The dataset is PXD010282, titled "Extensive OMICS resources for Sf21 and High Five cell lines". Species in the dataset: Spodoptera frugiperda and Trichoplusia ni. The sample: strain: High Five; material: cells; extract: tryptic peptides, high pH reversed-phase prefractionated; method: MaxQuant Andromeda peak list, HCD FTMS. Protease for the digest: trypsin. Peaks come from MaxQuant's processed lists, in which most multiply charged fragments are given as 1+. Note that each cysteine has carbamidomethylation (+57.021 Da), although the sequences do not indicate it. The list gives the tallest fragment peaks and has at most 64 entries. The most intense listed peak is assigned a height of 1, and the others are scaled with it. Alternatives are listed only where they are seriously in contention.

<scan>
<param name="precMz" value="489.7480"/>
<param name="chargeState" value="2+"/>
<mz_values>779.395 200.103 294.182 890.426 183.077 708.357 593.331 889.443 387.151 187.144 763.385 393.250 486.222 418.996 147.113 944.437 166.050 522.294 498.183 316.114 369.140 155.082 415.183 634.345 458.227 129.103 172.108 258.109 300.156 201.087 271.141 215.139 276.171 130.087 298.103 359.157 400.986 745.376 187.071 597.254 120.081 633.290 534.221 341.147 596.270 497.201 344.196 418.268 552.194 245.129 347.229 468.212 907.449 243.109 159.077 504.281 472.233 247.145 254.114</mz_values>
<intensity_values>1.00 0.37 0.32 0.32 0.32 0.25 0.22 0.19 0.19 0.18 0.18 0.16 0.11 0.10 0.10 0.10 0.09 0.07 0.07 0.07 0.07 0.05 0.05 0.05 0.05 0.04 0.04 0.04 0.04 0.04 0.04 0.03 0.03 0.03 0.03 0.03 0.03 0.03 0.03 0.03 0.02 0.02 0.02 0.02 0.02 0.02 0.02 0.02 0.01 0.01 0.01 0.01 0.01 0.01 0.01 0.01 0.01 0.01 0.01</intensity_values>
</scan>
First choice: AQADAEVFK
Confidence: 99%
Intensity explained: 76%
Cleavages seen: 8 of 8
Fragment assignments: 147.113 = y_1, 294.182 = y_2, 393.250 = y_3, 522.294 = y_4, 593.331 = y_5, 708.357 = y_6, 779.395 = y_7, 907.449 = y_8, 200.103 = b_2, 271.141 = b_3, 129.103 = y_1-H2O, 130.087 = y_1-NH3, 276.171 = y_2-H2O, 504.281 = y_4-H2O, 889.443 = y_8-H2O, 890.426 = y_8-NH3, 183.077 = b_2-NH3, 254.114 = b_3-NH3, 369.140 = b_4-NH3, 172.108 = a_2, 159.077 = int(AD-CO), 187.071 = int(AD), 201.087 = int(AE), 247.145 = int(VF), 258.109 = int(ADA), 298.103 = int(DAE-H2O), 300.156 = int(AEV), 316.114 = int(DAE), 387.151 = int(ADAE), 415.183 = int(DAEV), 120.081 = F immonium